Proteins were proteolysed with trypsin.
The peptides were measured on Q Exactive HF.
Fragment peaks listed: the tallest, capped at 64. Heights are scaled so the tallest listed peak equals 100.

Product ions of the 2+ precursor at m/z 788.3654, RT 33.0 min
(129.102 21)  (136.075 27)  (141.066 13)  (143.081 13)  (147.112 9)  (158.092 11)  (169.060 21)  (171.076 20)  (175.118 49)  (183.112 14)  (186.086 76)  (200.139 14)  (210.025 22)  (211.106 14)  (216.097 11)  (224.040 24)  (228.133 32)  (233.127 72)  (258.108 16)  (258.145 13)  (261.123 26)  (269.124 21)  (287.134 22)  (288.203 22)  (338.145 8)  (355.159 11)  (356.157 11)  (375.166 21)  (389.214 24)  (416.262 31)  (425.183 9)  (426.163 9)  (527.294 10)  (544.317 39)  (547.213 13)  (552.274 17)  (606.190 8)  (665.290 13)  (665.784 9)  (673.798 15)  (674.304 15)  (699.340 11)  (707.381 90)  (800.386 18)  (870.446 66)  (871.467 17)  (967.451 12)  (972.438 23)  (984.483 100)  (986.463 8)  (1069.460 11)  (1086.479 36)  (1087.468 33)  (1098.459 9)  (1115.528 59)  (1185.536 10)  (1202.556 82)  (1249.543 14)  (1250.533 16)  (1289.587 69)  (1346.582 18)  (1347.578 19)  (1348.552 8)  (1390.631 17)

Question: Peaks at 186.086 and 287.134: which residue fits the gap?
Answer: The two peaks differ by 101.048; this matches threonine (T), residue mass 101.048.

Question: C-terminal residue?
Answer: Residue: arginine (R).

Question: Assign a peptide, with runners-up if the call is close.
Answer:
* ANTSSMNYYQQLR (confidence 0.99)

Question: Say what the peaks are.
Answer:
y7 984.48
y5 707.38
y9 1202.56
b2 186.09
y10 1289.59
y6 870.45
y8 1115.53
y1 175.12
y4 544.32
y3 416.26
imm Y 136.08
b3 287.13
y2 288.20
b3-H2O 269.12
b2-NH3 169.06
y11 1390.63
y7-NH3 967.45
b4-H2O 356.16
a2 158.09
NT internal 216.10
y9-NH3 1185.54
y4-NH3 527.29